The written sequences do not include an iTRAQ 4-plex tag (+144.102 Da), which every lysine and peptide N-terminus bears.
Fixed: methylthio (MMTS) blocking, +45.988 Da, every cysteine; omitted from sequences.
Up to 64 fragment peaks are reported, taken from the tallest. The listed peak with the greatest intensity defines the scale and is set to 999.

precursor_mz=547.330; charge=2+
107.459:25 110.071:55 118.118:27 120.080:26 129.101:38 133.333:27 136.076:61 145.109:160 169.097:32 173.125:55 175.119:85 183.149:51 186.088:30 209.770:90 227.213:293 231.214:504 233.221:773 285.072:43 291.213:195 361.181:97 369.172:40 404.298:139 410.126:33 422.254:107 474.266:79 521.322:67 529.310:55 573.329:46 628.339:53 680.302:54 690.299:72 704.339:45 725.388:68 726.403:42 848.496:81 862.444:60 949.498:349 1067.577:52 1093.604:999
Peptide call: TDIVVMK (confidence 85%)
PTMs: only the fixed ones; Calculated mass: 1092.6457 Da; Bonds covered: 6 of 6; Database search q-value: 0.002
Ion assignments:
- 145.109: whole tag
- 291.213: y1
- 361.181: b2
- 422.254: y2
- 474.266: b3
- 521.322: y3
- 573.329: b4
- 848.496: y6

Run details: Species listed for the study: Triticum aestivum and Triticum turgidum subsp. durum. Sample details: material: wholemeal flour (grain); extract: total extractable protein (50% 1-propanol, Tris-HCl, DTT), tryptic peptides; itraq mix: control cultivar (114, 116) and ATI-silenced line (115, 117). Cleaved with trypsin. Instrument | Q Exactive HF.